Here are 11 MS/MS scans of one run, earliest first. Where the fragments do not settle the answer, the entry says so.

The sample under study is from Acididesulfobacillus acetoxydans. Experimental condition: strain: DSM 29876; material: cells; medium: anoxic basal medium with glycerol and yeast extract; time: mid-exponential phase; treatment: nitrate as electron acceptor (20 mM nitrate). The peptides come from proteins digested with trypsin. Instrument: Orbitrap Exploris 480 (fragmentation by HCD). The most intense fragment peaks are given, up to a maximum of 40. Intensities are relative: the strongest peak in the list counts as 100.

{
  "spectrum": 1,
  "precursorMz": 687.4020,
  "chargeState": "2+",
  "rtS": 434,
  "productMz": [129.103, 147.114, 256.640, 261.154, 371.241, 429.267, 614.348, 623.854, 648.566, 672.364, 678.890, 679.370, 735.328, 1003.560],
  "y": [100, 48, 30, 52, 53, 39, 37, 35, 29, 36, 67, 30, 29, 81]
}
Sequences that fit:
* KGGKPGKFELANK - very likely
Monoisotopic mass: 1372.7827 Da; Stretches of unproven order: K1-K4, P5-A11
Assignments:
y1-H2O	129.10
y9	1003.56
p-NH3++	678.89
b4	371.24
y2	261.15
y1	147.11
b12++	614.35

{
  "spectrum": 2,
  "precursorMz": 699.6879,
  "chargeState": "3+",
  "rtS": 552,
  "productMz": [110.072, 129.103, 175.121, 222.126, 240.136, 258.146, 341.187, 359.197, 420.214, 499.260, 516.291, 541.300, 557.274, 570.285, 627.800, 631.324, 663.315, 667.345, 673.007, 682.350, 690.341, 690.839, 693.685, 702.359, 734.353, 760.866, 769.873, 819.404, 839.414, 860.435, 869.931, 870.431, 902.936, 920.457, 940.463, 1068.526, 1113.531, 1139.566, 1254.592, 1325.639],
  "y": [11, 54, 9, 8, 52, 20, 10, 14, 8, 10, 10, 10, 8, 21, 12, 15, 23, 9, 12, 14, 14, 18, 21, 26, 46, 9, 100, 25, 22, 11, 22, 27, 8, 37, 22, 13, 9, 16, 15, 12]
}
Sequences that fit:
* EKTTVAAAADAQTHADNVQR - near certain
Monoisotopic mass: 2096.0247 Da; Stretches of unproven order: E1-K2, N17-Q19
Assignments:
y15++	769.87
b2-H2O	240.14
y14++	734.35
y18++	920.46
y17++ isotope	870.43
y6	702.36
y16++	819.40
y12++	663.32
y17++	869.93
y8	940.46
y7	839.41
p-H2O+++	693.69
y10++	570.29
b2	258.15
y10	1139.57
y11	1254.59
y5	631.32
b3	359.20
y9	1068.53
y12	1325.64
y11++	627.80
H immonium	110.07
y4-NH3	499.26
b5-H2O	541.30
b3-H2O	341.19
y4	516.29
y1	175.12
y15-H2O++	760.87
y7++	420.21

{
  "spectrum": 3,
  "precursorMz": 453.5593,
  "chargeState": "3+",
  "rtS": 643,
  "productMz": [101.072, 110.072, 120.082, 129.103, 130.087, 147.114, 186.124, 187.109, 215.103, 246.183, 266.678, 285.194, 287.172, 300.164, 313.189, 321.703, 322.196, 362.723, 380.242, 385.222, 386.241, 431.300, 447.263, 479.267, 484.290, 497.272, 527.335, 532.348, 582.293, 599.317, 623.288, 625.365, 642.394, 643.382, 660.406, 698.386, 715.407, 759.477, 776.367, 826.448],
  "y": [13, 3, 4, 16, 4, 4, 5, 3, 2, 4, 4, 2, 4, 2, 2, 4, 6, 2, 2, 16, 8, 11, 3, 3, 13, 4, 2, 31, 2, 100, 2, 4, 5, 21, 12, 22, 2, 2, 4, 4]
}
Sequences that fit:
* LFNAHPTGEMNK - very likely
Monoisotopic mass: 1357.6449 Da; Stretches of unproven order: F2-H5, P6-N11
Assignments:
y1-H2O	129.10
y1	147.11
y1-NH3	130.09
y7	776.37
F immonium	120.08
H immonium	110.07
y11++	623.29
Likely also present: RIDVDVQTGKVK [z=3] - y2 246.18, b3 385.22, y4 431.30, b4 484.29, y5 532.35, b5 599.32, y6 660.41, b6 698.39, y7 759.48

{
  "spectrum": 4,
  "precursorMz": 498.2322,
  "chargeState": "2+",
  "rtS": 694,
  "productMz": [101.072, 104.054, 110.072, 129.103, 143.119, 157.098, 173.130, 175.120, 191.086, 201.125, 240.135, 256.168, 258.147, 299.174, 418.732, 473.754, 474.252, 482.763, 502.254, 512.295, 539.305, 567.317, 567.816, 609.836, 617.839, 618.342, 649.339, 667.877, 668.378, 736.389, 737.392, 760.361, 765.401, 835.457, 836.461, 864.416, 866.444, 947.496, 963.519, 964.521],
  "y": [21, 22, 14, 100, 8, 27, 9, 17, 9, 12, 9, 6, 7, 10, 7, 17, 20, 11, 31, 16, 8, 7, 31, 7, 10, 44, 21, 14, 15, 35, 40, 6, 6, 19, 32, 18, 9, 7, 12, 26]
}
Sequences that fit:
* MSQFPEEK - very likely
Monoisotopic mass: 994.4430 Da; Stretches of unproven order: S2-F4, P5-K8
Assignments:
y1-H2O	129.10
y4	502.25
M immonium	104.05
Q immonium	101.07
y7	864.42
a2	191.09
y2-H2O	258.15
y6-NH3	760.36
Likely also present: GVVTGIQVSHSHIR [z=3] - b2 157.10, y1 175.12, b3 256.17, y4 512.30, y6 736.39, y7 835.46

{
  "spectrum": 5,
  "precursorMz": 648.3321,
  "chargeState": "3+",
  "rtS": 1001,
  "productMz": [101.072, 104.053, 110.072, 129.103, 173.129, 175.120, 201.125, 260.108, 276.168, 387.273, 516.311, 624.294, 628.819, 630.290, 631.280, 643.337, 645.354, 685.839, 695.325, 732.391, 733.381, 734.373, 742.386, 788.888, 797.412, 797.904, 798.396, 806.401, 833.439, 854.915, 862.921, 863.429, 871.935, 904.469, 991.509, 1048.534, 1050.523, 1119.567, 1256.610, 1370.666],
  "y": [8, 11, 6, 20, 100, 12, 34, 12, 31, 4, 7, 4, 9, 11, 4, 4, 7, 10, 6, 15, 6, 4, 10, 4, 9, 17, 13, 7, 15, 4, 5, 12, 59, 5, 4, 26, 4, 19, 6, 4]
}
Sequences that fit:
* TVMQINHAGSATSEEVIR - near certain
Monoisotopic mass: 1941.9578 Da; Stretches of unproven order: T1-V2, V16-I17
Assignments:
a2	173.13
y16++	871.94
b2	201.13
y10	1048.53
y11	1119.57
y15-NH3++	797.90
y6	732.39
y7	833.44
internal MQ	260.11
y16-NH3++	863.43
y1	175.12
M immonium	104.05
y13++	685.84
y14++	742.39
y15-H2O++	797.41
y12++	628.82
Q immonium	101.07
y4	516.31
y15++	806.40
y5	645.35
y14-H2O++	733.38
H immonium	110.07
y12	1256.61
y16-H2O++	862.92
y8	904.47
y13	1370.67
y3	387.27
y9	991.51

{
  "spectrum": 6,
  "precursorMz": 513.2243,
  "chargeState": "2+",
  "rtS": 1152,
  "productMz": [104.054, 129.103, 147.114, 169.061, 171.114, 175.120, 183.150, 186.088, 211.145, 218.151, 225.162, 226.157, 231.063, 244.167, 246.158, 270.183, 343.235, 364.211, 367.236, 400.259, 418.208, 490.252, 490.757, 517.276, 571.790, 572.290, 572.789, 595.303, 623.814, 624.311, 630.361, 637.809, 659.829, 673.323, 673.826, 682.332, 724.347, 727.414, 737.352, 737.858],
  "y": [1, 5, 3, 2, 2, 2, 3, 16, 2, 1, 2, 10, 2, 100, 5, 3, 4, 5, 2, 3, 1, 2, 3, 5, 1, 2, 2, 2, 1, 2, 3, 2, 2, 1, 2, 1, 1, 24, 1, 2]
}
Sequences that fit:
* DDAEYWAR - very likely
Monoisotopic mass: 1024.4250 Da; Stretches of unproven order: Y5-W6
Assignments:
y2	246.16
y4	595.30
b2	231.06
y1	175.12
y5	724.35
Likely also present: ANIPIVGDAR [z=2] - b2 186.09, y4 418.21, y5 517.28, y6 630.36, y7 727.41

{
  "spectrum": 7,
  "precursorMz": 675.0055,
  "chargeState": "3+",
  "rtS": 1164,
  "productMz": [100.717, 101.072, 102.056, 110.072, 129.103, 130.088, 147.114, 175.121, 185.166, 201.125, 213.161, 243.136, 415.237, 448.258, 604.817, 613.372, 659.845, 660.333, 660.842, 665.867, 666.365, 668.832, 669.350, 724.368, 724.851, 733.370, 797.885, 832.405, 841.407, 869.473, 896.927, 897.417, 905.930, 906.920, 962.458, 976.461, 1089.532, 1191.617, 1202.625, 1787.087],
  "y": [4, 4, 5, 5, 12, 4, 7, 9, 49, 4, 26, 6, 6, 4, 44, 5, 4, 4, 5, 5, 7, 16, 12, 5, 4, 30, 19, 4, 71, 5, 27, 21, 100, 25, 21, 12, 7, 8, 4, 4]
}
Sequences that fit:
* VLESEEQPAYTGMIGSRR - very likely
Monoisotopic mass: 2021.9840 Da; Stretches of unproven order: E6-Q7, P8-R17
Assignments:
y16++	905.93
y15++	841.41
a2	185.17
y11++	604.82
y13++	733.37
y16-H2O++	896.93
b2	213.16
y17++	962.46
y16-NH3++	897.42
y14++	797.89
y1	175.12
y11-NH3	1191.62
internal LE	243.14
y13-H2O++	724.37
E immonium	102.06
y12-H2O++	659.85
y15-H2O++	832.41
y12-NH3++	660.33
Q immonium	101.07
y13-NH3++	724.85

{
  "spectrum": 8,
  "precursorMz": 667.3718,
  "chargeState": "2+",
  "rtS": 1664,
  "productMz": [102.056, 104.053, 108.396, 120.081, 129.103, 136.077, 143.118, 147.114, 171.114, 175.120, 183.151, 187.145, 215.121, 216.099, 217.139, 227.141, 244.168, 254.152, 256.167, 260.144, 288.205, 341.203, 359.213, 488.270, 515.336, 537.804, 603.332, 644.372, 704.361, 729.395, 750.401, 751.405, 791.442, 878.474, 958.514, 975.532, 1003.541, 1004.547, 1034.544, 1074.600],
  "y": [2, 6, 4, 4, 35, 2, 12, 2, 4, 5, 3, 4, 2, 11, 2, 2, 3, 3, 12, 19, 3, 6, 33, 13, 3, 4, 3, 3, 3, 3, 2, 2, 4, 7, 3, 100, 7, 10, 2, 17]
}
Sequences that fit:
* MKVPSFELQVR - near certain
Monoisotopic mass: 1332.7224 Da; Stretches of unproven order: M1-K2, L8-V10
Assignments:
y8	975.53
b3	359.21
b2	260.14
y9	1074.60
y8++	488.27
y7	878.47
b3-H2O	341.20
M immonium	104.05
y1	175.12
F immonium	120.08
y6	791.44
y9++	537.80
y8-NH3	958.51
y5	644.37
y4	515.34
E immonium	102.06

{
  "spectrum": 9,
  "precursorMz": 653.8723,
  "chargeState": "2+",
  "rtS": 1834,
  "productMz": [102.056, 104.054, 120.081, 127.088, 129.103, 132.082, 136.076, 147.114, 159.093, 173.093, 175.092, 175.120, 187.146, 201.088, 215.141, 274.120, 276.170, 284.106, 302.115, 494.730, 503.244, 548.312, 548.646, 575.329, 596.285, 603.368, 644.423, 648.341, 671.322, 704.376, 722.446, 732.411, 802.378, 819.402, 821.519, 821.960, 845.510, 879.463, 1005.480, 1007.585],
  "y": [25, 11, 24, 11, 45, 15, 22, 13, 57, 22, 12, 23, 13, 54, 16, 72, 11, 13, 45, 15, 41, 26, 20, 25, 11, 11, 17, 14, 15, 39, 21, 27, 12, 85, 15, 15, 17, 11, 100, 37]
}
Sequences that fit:
* AEVGEVYLVVTK - very likely
Monoisotopic mass: 1305.7180 Da; Stretches of unproven order: A1-E2, G4-E5, Y7-T11
Assignments:
b2	201.09
y1-H2O	129.10
y9	1007.59
E immonium	102.06
Y immonium	136.08
a2	173.09
y6	722.45
y7	821.52
y1	147.11

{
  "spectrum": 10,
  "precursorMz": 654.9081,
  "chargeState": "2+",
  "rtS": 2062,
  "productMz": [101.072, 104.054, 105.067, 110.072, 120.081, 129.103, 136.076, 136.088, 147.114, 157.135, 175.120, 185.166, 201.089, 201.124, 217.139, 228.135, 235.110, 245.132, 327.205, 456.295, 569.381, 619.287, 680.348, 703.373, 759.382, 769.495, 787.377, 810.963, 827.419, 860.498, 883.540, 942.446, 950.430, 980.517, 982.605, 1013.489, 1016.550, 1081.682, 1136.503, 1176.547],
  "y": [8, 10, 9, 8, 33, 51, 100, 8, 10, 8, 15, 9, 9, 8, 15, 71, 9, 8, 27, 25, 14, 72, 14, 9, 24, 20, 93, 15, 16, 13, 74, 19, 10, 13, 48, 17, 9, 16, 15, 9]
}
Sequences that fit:
* LNVVNLSLPALR - near certain
Monoisotopic mass: 1307.7925 Da; Stretches of unproven order: L1-N2, L6-S7, P9-L11
Assignments:
y8	883.54
b2	228.14
y9	982.61
b3	327.21
y4	456.30
y7	769.50
y10	1081.68
y1	175.12
y5	569.38
Likely also present: RFEADPAYADFATMMVK [z=3] - y1 147.11, b5 619.29, y6 680.35, b7 787.38, y7 827.42, y8 942.45, y9 1013.49, b10 1136.50, y10 1176.55

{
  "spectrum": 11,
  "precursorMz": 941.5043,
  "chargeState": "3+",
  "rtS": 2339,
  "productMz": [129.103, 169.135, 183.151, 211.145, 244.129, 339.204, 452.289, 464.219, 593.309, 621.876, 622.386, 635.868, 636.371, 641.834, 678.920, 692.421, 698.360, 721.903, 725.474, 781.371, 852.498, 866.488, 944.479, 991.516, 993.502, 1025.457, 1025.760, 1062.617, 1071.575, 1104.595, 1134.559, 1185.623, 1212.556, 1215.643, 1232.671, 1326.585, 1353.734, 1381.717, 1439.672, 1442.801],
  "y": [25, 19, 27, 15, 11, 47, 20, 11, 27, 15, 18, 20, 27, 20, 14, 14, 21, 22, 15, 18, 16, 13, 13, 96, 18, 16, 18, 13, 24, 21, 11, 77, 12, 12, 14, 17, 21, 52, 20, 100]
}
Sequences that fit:
* RLIVKDFPAMVIIDSEGNNLYETGK - toss-up
Assignments:
b18-NH3++	991.52
b11++ isotope	636.37
y1-H2O	129.10
b20-H2O++	1104.60
y13	1439.67
b11++	635.87
y12	1326.59
b6	725.47
b12++	692.42